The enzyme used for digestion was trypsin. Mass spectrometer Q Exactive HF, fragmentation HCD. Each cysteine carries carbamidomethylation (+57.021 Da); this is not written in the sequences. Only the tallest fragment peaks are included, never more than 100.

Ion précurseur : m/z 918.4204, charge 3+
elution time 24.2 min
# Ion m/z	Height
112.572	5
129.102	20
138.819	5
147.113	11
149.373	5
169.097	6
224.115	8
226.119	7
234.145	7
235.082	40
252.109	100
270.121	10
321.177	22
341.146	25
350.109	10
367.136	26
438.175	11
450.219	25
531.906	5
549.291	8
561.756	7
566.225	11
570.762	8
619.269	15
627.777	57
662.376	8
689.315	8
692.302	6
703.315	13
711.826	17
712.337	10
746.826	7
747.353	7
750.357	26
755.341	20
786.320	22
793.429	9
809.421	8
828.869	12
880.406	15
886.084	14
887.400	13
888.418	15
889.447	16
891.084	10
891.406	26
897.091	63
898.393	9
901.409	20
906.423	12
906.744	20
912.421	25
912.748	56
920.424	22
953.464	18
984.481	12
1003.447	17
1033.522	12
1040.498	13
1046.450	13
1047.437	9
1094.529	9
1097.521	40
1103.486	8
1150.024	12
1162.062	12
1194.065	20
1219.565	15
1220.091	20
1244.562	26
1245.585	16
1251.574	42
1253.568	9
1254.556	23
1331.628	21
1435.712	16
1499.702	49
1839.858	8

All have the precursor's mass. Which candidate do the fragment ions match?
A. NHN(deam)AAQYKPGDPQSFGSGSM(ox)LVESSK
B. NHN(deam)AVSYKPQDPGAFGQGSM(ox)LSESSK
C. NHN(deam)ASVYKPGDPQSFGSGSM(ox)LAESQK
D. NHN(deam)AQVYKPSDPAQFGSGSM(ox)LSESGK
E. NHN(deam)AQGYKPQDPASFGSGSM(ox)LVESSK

The answer is E, NHN(deam)AQGYKPQDPASFGSGSM(ox)LVESSK. Count of matched b and y ions: 21 for A, 9 for B, 6 for C, 9 for D and 31 for E.

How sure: high, 99%
Peak annotations: {"129.10": "y1-H2O", "147.11": "y1", "169.10": "int(PA)", "224.12": "a2", "226.12": "int(PQ)", "234.15": "y2", "235.08": "b2-NH3", "252.11": "b2", "321.18": "y3", "341.15": "int(PQD)", "350.11": "b3-NH3", "367.14": "b3", "438.18": "b4", "450.22": "y4", "549.29": "y5", "561.76": "b10-NH3++", "566.23": "b5", "619.27": "b11-NH3++", "627.78": "b11++", "662.38": "y6", "703.32": "b13-NH3++", "711.83": "b13++", "746.83": "b14-NH3++", "750.36": "y15++", "755.34": "b14++", "786.32": "b7", "809.42": "y7", "828.87": "b15++", "880.41": "y25+++", "897.09": "precursor-CH4SO+++", "912.42": "precursor-H2O+++", "912.75": "precursor-NH3+++", "920.42": "y18++", "953.46": "y9", "984.48": "y19++", "1033.52": "y11-CH4SO", "1040.50": "y10", "1046.45": "b20++", "1094.53": "y21++", "1097.52": "y11", "1150.02": "y22-NH3++", "1162.06": "y23-CH4SO++", "1194.07": "y23++", "1244.56": "y12", "1251.57": "y24++", "1254.56": "b11", "1331.63": "y13", "1435.71": "y15-CH4SO", "1499.70": "y15", "1839.86": "y18"}